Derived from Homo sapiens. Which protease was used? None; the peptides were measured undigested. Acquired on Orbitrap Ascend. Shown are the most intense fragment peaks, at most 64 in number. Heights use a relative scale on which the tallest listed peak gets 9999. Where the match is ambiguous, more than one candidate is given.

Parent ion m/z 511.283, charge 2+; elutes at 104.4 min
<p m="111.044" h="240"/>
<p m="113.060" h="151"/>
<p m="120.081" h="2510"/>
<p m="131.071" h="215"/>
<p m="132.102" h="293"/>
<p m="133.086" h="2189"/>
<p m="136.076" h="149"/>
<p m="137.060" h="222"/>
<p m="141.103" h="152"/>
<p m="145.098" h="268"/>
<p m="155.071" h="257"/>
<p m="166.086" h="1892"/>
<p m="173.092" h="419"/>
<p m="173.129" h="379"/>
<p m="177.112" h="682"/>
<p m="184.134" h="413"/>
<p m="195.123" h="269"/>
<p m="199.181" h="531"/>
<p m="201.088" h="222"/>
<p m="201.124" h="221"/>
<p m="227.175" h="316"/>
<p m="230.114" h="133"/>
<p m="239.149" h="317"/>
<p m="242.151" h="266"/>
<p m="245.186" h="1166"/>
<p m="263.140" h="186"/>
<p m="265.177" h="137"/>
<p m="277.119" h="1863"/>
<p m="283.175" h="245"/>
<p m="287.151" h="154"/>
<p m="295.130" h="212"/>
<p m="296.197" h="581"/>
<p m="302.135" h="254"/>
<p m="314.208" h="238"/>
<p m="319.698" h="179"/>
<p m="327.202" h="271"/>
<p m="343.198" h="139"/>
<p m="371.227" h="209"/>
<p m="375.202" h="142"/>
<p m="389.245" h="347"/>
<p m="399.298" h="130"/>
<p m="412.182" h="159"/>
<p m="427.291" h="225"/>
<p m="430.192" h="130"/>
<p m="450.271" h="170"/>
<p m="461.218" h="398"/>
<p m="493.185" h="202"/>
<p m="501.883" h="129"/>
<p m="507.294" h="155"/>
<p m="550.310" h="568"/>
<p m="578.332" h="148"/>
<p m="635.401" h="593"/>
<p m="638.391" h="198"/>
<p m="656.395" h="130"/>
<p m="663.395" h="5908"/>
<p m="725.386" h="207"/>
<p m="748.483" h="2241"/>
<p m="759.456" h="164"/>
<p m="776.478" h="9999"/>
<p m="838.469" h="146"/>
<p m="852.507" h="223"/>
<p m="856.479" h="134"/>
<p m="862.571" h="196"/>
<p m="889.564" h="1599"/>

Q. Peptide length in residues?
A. The peptide has 9 residues.

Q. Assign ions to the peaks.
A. 166.086 -> y1 +F | 295.130 -> y2 +E | 201.124 -> b2 +IS | 314.208 -> b3 +I | 427.291 -> b4 +L | 656.395 -> b6 +QT | 856.479 -> b8 +AE | 277.119 -> y2-H2O | 296.197 -> b3-H2O | 638.391 -> b6-H2O | 838.469 -> b8-H2O | 173.129 -> a2 | 399.298 -> a4 | 302.135 -> int TAE | 343.198 -> int LQT | 430.192 -> int QTAE | 120.081 -> Imm-F

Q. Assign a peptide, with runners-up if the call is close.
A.
- ISILQTAEF, confident, 99%

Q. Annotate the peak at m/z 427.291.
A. The signal at m/z 427.291 is annotated b4: the first 4 residues (ISIL), charge 1+.

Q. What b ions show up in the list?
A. b2, b3, b4, b6 and b8.

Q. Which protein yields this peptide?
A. Importin subunit alpha-5 (KPNA1, P52294), residues 386 to 394.

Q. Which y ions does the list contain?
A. y1 and y2.